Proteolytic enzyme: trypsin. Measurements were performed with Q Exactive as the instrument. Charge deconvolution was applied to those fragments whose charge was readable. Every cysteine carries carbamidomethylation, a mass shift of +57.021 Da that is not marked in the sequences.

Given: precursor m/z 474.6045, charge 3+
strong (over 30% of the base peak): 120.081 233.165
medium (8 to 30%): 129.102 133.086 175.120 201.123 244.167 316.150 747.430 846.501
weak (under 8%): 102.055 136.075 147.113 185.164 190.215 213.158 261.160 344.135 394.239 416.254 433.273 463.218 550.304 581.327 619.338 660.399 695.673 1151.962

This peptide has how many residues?
A total of 13 residues.

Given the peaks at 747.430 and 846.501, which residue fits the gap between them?
Gap of 99.071 observed, consistent with residue mass 99.068 for valine (V).

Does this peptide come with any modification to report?
No, there is none to report.

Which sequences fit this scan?
FLSDLVSNITGKK [confident, 99%]

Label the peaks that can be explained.
- Imm-F, 120.081
- y1-H2O, 129.102
- y1, 147.113
- internal LV-CO, 185.164
- internal LS, 201.123
- internal LV, 213.158
- a2, 233.165
- b2, 261.160
- internal LSD, 316.150
- y4-NH3, 416.254
- y4, 433.273
- b4, 463.218
- y11^2, 581.327
- y6, 660.399
- y7, 747.430
- y8, 846.501